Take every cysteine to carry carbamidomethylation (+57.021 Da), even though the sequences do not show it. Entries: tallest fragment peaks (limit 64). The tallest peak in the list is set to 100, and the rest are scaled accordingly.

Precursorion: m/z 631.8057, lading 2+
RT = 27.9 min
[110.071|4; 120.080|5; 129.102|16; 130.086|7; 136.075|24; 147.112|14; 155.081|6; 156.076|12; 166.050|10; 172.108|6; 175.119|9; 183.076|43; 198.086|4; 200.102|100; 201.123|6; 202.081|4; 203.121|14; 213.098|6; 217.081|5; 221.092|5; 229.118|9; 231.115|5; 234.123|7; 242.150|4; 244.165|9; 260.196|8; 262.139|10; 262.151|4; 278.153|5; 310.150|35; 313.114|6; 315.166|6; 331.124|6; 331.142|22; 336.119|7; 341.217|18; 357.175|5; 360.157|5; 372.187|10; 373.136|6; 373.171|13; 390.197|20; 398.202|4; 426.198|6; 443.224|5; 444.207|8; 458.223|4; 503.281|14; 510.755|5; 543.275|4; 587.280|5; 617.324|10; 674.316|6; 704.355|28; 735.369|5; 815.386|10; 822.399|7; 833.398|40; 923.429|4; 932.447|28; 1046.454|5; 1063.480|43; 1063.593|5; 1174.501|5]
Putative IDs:
#1 AQMVESNLQDK [very high, 99%]
Modified residues: none; Elemental formula: C51H87N15O20S; Calculated mass: 1261.5973 Da; Error: -0.3 ppm; Explained intensity: 60%; Source protein: Nesprin-1 (SYNE1, Q8NF91); Protein positions: 337-347; Taxon: Homo sapiens
Annotated peaks: 147.112 [y1] | 262.139 [y2] | 390.197 [y3] | 503.281 [y4] | 617.324 [y5] | 704.355 [y6] | 833.398 [y7] | 200.102 [b2] | 331.142 [b3] | 129.102 [y1-18] | 130.086 [y1-17] | 372.187 [y3-18] | 373.171 [y3-17] | 815.386 [y7-18] | 458.223 [y8-17(2+)] | 587.280 [y10-18(2+)] | 183.076 [b2-17] | 172.108 [a2] | 201.123 [internal VE-28] | 202.081 [internal SN] | 203.121 [internal MV-28] | 217.081 [internal ES] | 229.118 [internal VE] | 231.115 [internal MV] | 242.150 [internal LQ] | 313.114 [internal ESN-18] | 315.166 [internal SNL] | 331.124 [internal ESN] | 357.175 [internal LQD] | 360.157 [internal MVE] | 443.224 [internal SNLQ] | 444.207 [internal ESNL]

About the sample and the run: Species: Homo sapiens. Sample details: clinical group: histologically normal; time: adult; material: CD8+ T cells; extract: basic reversed-phase peptide fractionation; method: basic reversed-phase fractionation, LTQ Orbitrap Elite; fraction: 17. The proteins were cleaved with trypsin. The spectra were recorded with HCD fragmentation.